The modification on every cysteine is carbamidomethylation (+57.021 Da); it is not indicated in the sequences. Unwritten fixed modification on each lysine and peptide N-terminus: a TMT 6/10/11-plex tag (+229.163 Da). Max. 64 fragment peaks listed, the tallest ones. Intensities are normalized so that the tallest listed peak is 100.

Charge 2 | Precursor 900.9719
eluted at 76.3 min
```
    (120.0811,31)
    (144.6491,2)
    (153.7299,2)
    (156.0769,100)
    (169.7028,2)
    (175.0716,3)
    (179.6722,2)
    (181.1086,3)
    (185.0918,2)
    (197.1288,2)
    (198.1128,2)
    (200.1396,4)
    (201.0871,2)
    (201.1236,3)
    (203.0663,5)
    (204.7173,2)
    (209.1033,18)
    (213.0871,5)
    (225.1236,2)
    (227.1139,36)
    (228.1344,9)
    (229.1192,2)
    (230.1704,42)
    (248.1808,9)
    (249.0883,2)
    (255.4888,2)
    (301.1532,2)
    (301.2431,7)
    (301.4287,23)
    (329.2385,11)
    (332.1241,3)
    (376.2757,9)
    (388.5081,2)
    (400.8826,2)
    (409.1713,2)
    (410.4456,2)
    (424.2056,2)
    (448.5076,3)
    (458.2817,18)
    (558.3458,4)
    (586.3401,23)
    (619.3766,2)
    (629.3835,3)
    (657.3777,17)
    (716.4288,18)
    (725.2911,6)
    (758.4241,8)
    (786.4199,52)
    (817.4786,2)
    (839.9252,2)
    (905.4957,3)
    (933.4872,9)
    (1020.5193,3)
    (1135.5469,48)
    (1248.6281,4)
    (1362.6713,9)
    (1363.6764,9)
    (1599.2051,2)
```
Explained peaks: [(156.0769, "y1"), (227.1139, "y2"), (329.2385, "b1"), (458.2817, "b2"), (586.3401, "b3"), (657.3777, "b4"), (786.4199, "b5"), (933.4872, "b6"), (1020.5193, "b7"), (1135.5469, "b8"), (1248.6281, "b9"), (1362.6713, "b10"), (209.1033, "y2-H2O"), (301.2431, "a1"), (558.3458, "a3"), (629.3835, "a4"), (758.4241, "a5"), (905.4957, "a6"), (175.0716, "int(SD-CO)"), (200.1396, "int(LN-CO)"), (201.0871, "int(AE)"), (201.1236, "int(DL-CO)"), (203.0663, "int(SD)"), (228.1344, "int(LN)"), (229.1192, "int(DL)"), (120.0811, "imm(F)"), (230.1704, "cleaved tag"), (1363.6764, "b10 isotope")]
Call: VEQAEFSDLNLVAH [confident, 99%]
Modifications: only the fixed ones
Chemical formula: C77[13C]4H126N19[15N]O26
Theoretical neutral mass: 1799.9257 Da
Bond coverage: 12 of 13
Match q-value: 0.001
Protein: Synapsin-1 (Syn1, O88935)
Protein positions: 143-156
Organism: Mus musculus

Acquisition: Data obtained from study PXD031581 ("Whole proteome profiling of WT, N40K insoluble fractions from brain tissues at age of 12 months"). The sample was prepared from Mus musculus. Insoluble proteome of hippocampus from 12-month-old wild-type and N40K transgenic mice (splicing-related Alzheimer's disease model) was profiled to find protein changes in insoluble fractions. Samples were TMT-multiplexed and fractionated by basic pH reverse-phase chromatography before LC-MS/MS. Sample details: run type: fraction series; material: hippocampus; time: 12 months of age; extract: RIPA-insoluble fraction (8 M urea, 2% SDS); tmt mix: wild type and N40K transgenic; fraction: 32. Cleaved with trypsin. Fragmentation: HCD; instrument: Q Exactive HF.